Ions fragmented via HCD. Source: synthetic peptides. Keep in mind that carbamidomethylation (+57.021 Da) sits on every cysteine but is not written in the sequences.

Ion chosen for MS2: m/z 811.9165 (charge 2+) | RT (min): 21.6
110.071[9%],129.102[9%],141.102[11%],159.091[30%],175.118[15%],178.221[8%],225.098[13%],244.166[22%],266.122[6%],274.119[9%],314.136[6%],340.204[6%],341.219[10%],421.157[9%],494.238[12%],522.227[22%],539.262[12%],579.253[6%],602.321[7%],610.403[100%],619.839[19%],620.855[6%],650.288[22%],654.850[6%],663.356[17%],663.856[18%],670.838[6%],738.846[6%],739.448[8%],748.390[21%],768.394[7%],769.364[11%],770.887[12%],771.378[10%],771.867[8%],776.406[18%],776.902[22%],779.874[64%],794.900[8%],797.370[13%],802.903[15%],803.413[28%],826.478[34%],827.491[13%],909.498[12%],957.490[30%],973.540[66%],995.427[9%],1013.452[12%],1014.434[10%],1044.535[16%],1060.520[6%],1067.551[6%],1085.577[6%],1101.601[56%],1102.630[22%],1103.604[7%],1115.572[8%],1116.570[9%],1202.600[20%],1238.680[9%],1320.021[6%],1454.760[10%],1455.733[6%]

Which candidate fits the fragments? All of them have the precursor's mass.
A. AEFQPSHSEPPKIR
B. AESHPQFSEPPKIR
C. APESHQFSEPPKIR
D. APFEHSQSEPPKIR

Answer: C (APESHQFSEPPKIR). The b and y ion matches total 7 for A, 11 for B, 15 for C and 8 for D.

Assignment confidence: 99%
Annotated peaks: 110.071 imm H; 141.102 a2; 175.118 y1; 225.098 int(SH); 314.136 int(PES); 494.238 a5; 522.227 b5; 579.253 int(PESHQ); 610.403 y5; 619.839 y10²⁺; 650.288 b6; 654.850 y11-NH3²⁺; 663.356 y11²⁺; 663.856 y11²⁺ 13C; 739.448 y6; 769.364 a7; 776.406 y13²⁺; 776.902 y13²⁺ 13C; 797.370 b7; 802.903 p-H2O²⁺; 803.413 p-NH3²⁺; 826.478 y7; 973.540 y8; 995.427 b9-H2O; 1013.452 b9; 1101.601 y9; 1238.680 y10; 1454.760 y12